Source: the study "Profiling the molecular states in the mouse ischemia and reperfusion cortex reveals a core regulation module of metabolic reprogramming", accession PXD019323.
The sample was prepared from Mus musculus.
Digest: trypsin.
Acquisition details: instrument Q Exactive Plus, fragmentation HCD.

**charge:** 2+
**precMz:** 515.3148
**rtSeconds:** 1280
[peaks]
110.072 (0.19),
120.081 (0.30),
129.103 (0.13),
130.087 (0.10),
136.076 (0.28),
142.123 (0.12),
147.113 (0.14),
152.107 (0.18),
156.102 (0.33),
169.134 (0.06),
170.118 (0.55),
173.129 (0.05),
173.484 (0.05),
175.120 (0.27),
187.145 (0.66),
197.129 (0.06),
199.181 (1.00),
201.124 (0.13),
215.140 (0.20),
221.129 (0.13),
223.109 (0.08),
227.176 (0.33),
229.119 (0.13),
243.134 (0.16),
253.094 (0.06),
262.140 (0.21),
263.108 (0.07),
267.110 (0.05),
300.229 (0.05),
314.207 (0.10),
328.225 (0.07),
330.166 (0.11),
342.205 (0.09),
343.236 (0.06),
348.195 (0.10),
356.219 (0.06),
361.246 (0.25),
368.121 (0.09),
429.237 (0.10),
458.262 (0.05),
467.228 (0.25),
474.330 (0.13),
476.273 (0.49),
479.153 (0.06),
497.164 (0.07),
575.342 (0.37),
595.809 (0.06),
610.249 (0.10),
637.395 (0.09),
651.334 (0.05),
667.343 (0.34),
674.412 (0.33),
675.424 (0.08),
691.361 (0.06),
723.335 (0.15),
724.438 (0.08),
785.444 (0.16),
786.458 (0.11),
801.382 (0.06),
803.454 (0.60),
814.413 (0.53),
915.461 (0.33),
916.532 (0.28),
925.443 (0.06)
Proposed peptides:
#1 ILEVVK(hib)DK - 90%
Formula: C47H84N10O15
Mass error: +3.2 ppm
Matched intensity: 38%
Protein match: Cytochrome c oxidase subunit 5A, mitochondrial (Cox5a, P12787)
Species: Mus musculus
Order not fixed by the main ion series: none
Interpreted peaks:
  129.103 y1-H2O
  130.087 y1-NH3
  147.113 y1
  199.181 a2
  227.176 b2
  262.140 y2
  328.225 a3
  342.205 int. LEV
  356.219 b3
  429.237 int. VK(hib)D
  458.262 y3-H2O
  476.273 y3
  575.342 y4
  674.412 y5
  785.444 y6-H2O
  803.454 y6
  916.532 y7